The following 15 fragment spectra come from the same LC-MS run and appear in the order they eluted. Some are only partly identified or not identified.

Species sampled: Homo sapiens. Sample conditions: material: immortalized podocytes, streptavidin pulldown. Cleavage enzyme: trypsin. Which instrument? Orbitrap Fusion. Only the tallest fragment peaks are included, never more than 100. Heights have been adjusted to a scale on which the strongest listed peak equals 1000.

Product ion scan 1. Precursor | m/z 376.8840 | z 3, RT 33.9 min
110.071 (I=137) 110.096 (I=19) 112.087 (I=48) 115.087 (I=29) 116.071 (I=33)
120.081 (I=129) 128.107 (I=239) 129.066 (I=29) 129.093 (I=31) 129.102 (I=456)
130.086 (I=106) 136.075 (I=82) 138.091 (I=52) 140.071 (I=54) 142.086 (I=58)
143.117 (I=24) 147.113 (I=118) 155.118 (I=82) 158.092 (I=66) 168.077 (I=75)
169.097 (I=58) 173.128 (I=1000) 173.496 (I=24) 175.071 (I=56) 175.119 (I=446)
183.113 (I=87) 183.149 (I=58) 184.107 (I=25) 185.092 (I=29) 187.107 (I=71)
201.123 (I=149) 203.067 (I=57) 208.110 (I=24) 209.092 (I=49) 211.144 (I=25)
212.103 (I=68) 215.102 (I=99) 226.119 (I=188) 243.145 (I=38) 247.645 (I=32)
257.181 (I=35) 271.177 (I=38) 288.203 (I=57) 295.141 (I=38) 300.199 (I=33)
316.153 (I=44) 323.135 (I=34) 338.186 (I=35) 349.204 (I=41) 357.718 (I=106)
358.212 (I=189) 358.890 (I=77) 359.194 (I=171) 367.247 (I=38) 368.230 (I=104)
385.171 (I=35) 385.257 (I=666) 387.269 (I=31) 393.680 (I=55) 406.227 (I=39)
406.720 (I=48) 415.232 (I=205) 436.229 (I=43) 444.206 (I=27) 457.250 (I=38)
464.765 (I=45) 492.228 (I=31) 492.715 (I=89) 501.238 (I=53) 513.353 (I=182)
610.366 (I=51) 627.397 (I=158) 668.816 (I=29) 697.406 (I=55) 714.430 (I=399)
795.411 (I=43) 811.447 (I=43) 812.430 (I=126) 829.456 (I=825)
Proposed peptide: SIVDVGLAQAR
P(correct): 0.85
Calculated mass: 1127.6299 Da
Explained intensity: 44%
Bonds covered: 4 of 10
Identified fragments: 173.128 = a2, 829.456 = y8, 175.119 = y1, 714.430 = y7, 415.232 = y8²⁺, 201.123 = b2, 812.430 = y8-NH3, 357.718 = y7²⁺, 215.102 = int. VD, 183.113 = b2-H2O, 187.107 = int. VD-CO, 158.092 = y1-NH3, 697.406 = y7-NH3, 406.720 = y8-NH3²⁺, 112.087 = R-NH3 immonium, 464.765 = y9²⁺, 811.447 = y8-H2O, 349.204 = y7-NH3²⁺, 406.227 = y8-H2O²⁺

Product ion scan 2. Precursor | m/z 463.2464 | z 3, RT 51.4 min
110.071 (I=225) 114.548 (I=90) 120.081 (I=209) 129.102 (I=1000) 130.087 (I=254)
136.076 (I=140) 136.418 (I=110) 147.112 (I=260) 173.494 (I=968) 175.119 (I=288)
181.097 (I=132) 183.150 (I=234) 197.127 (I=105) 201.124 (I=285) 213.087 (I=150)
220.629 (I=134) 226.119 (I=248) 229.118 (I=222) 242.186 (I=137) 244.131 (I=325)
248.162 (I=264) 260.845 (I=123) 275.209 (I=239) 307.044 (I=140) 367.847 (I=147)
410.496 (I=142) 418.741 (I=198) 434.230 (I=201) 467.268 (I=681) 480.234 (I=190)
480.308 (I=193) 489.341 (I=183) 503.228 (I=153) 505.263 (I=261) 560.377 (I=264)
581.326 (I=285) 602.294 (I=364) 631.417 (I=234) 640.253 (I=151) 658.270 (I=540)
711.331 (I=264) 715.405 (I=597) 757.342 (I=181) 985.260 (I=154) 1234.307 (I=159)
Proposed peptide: KVC(+58.01)NVAPIAGETK
P(correct): 0.99
Calculated mass: 1386.7177 Da
Explained intensity: 31%
Bonds covered: 7 of 12
Identified fragments: 129.102 = y1-H2O, 715.405 = y7, 602.294 = b5, 244.131 = y5-H2O²⁺, 248.162 = y2, 505.263 = y5, 147.112 = y1, 130.087 = y1-NH3, 434.230 = y4, 503.228 = b4

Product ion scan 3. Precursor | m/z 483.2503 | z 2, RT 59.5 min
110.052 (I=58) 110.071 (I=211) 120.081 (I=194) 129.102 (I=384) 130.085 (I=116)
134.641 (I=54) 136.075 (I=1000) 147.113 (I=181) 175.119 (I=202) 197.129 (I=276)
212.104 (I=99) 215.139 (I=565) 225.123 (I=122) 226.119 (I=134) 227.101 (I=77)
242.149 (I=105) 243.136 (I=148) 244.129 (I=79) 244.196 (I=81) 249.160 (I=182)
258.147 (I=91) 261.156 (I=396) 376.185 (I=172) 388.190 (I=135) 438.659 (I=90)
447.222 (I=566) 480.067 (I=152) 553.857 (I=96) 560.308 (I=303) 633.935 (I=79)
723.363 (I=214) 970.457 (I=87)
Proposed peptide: ELYLADNK
P(correct): 0.99
Calculated mass: 964.4866 Da
Explained intensity: 66%
Bonds covered: 6 of 7
Identified fragments: 136.075 = Y immonium, 447.222 = y4, 215.139 = a2, 261.156 = y2, 129.102 = y1-H2O, 560.308 = y5, 723.363 = y6, 147.113 = y1, 376.185 = y3, 243.136 = b2, 388.190 = b3-H2O, 225.123 = b2-H2O, 130.085 = y1-NH3, 244.129 = y2-NH3

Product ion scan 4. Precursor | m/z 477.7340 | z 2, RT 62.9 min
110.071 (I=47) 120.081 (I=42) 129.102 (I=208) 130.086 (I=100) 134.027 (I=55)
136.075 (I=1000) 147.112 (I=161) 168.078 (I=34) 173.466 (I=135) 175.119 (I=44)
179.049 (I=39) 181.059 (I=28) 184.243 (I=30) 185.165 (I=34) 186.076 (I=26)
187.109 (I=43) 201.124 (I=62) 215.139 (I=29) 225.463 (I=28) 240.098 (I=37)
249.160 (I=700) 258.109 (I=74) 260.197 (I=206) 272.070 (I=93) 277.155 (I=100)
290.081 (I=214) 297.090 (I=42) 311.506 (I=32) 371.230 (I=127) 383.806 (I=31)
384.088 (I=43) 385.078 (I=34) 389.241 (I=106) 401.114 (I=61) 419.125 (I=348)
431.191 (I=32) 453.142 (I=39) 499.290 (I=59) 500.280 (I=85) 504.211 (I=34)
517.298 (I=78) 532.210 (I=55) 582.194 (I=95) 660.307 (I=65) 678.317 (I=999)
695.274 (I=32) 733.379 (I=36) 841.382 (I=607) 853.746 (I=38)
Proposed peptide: LYC(+58.01)QELK
P(correct): 0.99
Calculated mass: 953.4528 Da
Explained intensity: 82%
Bonds covered: 6 of 6
Identified fragments: 136.075 = Y immonium, 678.317 = y5, 249.160 = a2, 841.382 = y6, 419.125 = int. C(+58.01)QE, 290.081 = int. C(+58.01)Q, 129.102 = y1-H2O, 260.197 = y2, 147.112 = y1, 371.230 = y3-H2O, 389.241 = y3, 130.086 = y1-NH3, 277.155 = b2, 500.280 = y4-NH3, 517.298 = y4, 258.109 = int. QE, 660.307 = y5-H2O, 401.114 = int. C(+58.01)QE-H2O, 499.290 = y4-H2O, 532.210 = int. C(+58.01)QEL, 453.142 = int. YC(+58.01)Q, 240.098 = int. QE-H2O, 695.274 = b5

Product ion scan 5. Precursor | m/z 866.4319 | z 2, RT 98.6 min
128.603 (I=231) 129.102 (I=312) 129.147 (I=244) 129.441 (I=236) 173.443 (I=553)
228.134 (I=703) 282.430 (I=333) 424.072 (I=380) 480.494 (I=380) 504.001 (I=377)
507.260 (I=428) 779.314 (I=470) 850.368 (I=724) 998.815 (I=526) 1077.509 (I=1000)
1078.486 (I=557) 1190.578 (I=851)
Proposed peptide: VQTNVLNIANEDC(+58.01)IK
P(correct): 0.90
Calculated mass: 1730.8509 Da
Explained intensity: 49%
Bonds covered: 5 of 14
Identified fragments: 1077.509 = y9, 1190.578 = y10, 850.368 = y7, 228.134 = b2, 779.314 = y6, 129.102 = y1-H2O

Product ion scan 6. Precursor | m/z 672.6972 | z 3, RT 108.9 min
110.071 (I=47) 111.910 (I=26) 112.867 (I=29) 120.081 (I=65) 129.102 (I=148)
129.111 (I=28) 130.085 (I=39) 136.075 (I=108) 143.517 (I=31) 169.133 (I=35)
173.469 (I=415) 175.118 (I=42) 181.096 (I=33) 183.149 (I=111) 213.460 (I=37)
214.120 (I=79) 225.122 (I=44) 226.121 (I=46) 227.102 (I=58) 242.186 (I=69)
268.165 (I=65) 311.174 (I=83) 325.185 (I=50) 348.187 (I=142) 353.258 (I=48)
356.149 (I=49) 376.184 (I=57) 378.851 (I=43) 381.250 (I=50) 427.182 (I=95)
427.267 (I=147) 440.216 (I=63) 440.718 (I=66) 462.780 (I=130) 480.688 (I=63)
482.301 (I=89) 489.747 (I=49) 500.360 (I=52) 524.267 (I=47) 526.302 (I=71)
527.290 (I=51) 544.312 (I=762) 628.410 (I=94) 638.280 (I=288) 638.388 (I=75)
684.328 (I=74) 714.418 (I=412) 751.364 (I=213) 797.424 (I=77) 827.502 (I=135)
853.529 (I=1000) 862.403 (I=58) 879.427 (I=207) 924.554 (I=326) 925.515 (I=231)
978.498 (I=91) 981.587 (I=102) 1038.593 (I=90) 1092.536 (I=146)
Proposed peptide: APEEPNIQVNPLGIPVNSK
P(correct): 0.99
Calculated mass: 2015.0688 Da
Explained intensity: 52%
Bonds covered: 10 of 18
Identified fragments: 544.312 = y5, 714.418 = y7, 924.554 = y9, 638.280 = b6, 751.364 = b7, 879.427 = b8, 129.102 = y1-H2O, 1092.536 = b10, 348.187 = y3, 827.502 = y8, 462.780 = y9²⁺, 427.182 = b4, 978.498 = b9, 1038.593 = y10, 311.174 = int. VNP, 214.120 = int. VN, 526.302 = y5-H2O, 268.165 = int. PLG, 227.102 = int. PE, 862.403 = b8-NH3, 527.290 = y5-NH3, 381.250 = int. PLGI, 325.185 = int. PNI, 356.149 = int. PEE, 130.085 = y1-NH3

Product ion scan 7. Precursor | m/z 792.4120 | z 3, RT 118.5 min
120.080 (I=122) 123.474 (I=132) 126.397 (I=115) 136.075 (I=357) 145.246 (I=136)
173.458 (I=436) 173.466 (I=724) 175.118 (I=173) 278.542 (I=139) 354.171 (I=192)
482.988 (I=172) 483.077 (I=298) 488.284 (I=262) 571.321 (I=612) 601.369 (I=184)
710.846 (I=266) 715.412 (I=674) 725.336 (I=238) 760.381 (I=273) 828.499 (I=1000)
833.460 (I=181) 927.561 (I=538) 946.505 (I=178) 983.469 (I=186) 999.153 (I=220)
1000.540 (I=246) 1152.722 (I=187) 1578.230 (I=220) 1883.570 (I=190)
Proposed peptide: (-17.03)-QLEETQHDKDQLVLNIEALR
P(correct): 0.90
Calculated mass: 2374.2129 Da
Explained intensity: 35%
Bonds covered: 7 of 19
Identified fragments: 828.499 = y7, 715.412 = y6, 927.561 = y8, 488.284 = y4, 354.171 = b3, 601.369 = y5, 175.118 = y1

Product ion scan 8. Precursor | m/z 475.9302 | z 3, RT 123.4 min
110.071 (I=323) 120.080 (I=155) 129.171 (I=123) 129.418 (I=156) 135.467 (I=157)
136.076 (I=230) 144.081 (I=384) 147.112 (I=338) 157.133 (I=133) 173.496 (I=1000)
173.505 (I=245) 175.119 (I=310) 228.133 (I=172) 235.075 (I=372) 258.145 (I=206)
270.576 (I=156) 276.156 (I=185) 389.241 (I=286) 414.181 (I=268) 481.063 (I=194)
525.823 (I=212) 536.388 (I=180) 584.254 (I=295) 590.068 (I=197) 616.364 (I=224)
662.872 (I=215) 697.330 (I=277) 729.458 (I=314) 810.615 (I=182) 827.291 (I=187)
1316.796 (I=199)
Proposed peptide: TC(+58.01)LHAILNILEK
P(correct): 0.99
Calculated mass: 1424.7697 Da
Explained intensity: 43%
Bonds covered: 8 of 11
Identified fragments: 235.075 = a2, 147.112 = y1, 110.071 = H immonium, 729.458 = y6, 584.254 = b5, 389.241 = y3, 697.330 = b6, 616.364 = y5, 662.872 = y11²⁺, 525.823 = y9²⁺, 258.145 = y2-H2O, 276.156 = y2, 228.133 = int. LN

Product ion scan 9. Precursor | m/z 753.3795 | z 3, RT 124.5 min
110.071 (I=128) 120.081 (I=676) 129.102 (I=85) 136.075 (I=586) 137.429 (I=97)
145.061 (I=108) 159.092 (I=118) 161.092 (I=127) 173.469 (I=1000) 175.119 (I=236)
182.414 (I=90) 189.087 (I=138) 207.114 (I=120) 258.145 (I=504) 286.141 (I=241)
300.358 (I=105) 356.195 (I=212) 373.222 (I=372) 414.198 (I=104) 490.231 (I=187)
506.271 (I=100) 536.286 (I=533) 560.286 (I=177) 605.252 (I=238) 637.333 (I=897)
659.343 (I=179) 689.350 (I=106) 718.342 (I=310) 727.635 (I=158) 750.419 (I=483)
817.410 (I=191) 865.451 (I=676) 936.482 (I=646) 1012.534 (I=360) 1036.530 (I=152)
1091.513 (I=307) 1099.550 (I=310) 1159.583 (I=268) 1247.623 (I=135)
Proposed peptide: TSLGQHLQFFYADLTYPTR
P(correct): 0.99
Calculated mass: 2257.1168 Da
Explained intensity: 62%
Bonds covered: 10 of 18
Identified fragments: 637.333 = y5, 120.081 = F immonium, 865.451 = b8, 936.482 = y8, 136.075 = Y immonium, 536.286 = y4, 258.145 = int. SLG, 750.419 = y6, 373.222 = y3, 1012.534 = b9, 1099.550 = y9, 1159.583 = b10, 175.119 = y1, 356.195 = y3-NH3, 189.087 = b2, 110.071 = H immonium, 161.092 = a2

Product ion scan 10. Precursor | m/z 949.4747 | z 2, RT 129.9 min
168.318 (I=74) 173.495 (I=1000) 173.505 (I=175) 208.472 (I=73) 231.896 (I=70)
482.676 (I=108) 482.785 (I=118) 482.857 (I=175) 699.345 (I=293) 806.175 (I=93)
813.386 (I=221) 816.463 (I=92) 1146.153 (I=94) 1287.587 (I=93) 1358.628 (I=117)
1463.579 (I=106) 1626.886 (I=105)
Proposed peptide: GLQQLASC(+58.01)LLNPNPSER
P(correct): 0.90
Calculated mass: 1896.9364 Da
Explained intensity: 24%
Bonds covered: 4 of 16
Identified fragments: 699.345 = y6, 813.386 = y7, 1358.628 = y12, 1287.587 = y11

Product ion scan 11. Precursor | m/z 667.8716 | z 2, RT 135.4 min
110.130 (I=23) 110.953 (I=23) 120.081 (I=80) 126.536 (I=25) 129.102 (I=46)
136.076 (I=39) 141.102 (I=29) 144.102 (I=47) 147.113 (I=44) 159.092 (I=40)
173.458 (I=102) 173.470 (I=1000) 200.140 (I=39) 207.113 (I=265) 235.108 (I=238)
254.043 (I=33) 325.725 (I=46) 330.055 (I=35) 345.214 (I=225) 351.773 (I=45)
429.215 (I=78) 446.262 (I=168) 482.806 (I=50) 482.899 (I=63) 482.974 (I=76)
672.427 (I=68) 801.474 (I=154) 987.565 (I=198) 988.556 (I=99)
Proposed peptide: SFIWELITPTK
P(correct): 0.99
Calculated mass: 1333.7282 Da
Explained intensity: 42%
Bonds covered: 6 of 10
Identified fragments: 207.113 = a2, 235.108 = b2, 345.214 = y3, 446.262 = y4, 801.474 = y7, 120.081 = F immonium, 429.215 = int. IWE, 672.427 = y6, 129.102 = y1-H2O, 147.113 = y1, 159.092 = W immonium

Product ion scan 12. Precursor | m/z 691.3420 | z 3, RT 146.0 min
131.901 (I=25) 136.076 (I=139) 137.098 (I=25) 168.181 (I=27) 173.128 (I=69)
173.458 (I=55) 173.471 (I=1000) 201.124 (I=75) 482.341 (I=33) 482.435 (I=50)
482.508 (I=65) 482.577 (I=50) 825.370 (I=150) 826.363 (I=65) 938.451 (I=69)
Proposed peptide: SLLEQDLATYITEC(+58.01)SSLK
P(correct): 0.60
Identified fragments: 825.370 = y7, 136.076 = Y immonium, 201.124 = b2, 938.451 = y8, 173.128 = a2

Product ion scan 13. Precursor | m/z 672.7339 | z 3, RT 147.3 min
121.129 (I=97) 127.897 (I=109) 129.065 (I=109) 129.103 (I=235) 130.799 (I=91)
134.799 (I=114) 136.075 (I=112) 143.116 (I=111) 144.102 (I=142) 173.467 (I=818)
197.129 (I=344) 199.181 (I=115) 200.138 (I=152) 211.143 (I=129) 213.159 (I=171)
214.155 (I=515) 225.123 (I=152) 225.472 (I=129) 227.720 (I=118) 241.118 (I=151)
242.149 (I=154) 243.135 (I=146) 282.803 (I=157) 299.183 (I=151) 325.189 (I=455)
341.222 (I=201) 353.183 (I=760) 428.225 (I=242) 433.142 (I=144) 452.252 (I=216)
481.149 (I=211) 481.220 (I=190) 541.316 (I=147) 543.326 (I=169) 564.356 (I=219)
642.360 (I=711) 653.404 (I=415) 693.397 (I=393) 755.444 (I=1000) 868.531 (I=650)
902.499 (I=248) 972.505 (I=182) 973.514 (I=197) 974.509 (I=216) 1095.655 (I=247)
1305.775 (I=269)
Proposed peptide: QIQVLEPLNLLITISGHK
P(correct): 0.90
Calculated mass: 2015.1779 Da
Explained intensity: 62%
Bonds covered: 8 of 17
Identified fragments: 755.444 = y7, 353.183 = b3-NH3, 642.360 = y6, 868.531 = y8, 214.155 = a2, 325.189 = int. PLN, 653.404 = y12²⁺, 693.397 = b6-H2O, 1305.775 = y12, 1095.655 = y10, 428.225 = y4, 129.103 = y1-H2O, 564.356 = b5-H2O, 452.252 = b4-NH3, 341.222 = int. IQV, 213.159 = int. VL, 242.149 = b2, 225.123 = b2-NH3, 541.316 = y5, 243.135 = int. LE, 211.143 = int. PL

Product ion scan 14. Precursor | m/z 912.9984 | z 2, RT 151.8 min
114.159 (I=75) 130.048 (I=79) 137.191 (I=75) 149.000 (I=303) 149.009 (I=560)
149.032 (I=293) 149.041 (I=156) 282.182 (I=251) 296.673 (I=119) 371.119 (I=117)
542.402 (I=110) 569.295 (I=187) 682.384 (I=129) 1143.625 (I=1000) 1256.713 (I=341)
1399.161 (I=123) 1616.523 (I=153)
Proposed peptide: TADPAILPNVLIC(+58.01)LASR
P(correct): 0.60
Identified fragments: 1143.625 = y10, 1256.713 = y11, 282.182 = int. PAI, 569.295 = b6, 682.384 = b7

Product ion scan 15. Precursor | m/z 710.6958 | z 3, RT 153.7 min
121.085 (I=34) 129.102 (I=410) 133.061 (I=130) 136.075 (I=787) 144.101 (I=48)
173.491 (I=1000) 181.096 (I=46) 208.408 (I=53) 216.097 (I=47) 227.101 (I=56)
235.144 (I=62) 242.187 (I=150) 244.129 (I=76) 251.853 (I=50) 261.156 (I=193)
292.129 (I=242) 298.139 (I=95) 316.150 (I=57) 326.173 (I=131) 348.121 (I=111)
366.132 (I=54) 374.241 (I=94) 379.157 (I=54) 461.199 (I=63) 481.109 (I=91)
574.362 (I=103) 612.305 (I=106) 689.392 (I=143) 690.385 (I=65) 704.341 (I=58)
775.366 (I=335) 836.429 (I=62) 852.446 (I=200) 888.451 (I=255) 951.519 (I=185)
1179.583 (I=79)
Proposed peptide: APEVSQYIYQVYDSILKN
P(correct): 0.99
Calculated mass: 2129.0681 Da
Explained intensity: 62%
Bonds covered: 11 of 17
Identified fragments: 136.075 = Y immonium, 775.366 = b7, 888.451 = b8, 292.129 = int. QY, 852.446 = y7, 261.156 = y2, 951.519 = y8, 242.187 = int. LK, 689.392 = y6, 326.173 = int. PEV, 133.061 = y1, 348.121 = int. YDS-H2O, 612.305 = b6, 574.362 = y5, 298.139 = b3, 374.241 = y3, 1179.583 = b10, 244.129 = y2-NH3, 316.150 = int. EVS, 366.132 = int. YDS, 216.097 = int. SQ